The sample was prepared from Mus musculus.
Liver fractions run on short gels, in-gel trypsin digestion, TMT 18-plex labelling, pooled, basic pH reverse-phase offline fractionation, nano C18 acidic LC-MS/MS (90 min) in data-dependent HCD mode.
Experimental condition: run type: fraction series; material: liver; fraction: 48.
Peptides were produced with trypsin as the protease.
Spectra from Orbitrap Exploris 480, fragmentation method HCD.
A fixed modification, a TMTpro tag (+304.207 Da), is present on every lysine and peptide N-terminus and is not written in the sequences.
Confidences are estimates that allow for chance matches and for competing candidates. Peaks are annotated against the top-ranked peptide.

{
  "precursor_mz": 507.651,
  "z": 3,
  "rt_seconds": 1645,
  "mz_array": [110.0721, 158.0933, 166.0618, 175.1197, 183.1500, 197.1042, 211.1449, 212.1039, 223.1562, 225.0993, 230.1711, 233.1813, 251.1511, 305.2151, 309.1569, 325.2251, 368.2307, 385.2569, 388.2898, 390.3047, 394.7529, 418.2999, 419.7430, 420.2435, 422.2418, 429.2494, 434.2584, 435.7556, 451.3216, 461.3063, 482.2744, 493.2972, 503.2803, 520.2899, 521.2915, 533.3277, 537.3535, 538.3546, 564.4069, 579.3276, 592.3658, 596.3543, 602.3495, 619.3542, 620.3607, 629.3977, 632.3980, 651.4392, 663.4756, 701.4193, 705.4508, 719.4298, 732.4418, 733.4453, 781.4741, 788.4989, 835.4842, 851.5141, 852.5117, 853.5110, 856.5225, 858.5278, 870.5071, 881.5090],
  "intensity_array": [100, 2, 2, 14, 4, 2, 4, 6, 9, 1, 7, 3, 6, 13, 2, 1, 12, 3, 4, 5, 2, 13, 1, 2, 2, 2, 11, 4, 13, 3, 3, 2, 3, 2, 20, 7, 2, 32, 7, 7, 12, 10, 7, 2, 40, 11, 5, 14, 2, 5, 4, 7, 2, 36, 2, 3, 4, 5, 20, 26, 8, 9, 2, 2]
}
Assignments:
110.0721 → H immonium
223.1562 → internal IH-CO
251.1511 → internal IH
305.2151 → tag ion
394.7529 → y4^2+
434.2584 → b1
435.7556 → b5^2+
451.3216 → y1
493.2972 → a2
503.2803 → b2-H2O
521.2915 → b2
538.3546 → y2
592.3658 → a3
602.3495 → b3-H2O
620.3607 → b3
651.4392 → y3
705.4508 → a4
733.4453 → b4
788.4989 → y4
870.5071 → b5
Top hit: ESVIHISK, very high, 99%
PTMs: only the fixed ones | Molecular formula: C56[13C]14H119N13[15N]4O19 | Bond coverage: 7 of 7 | Neutral mass: 1519.931 Da | Residues the ladder does not order: none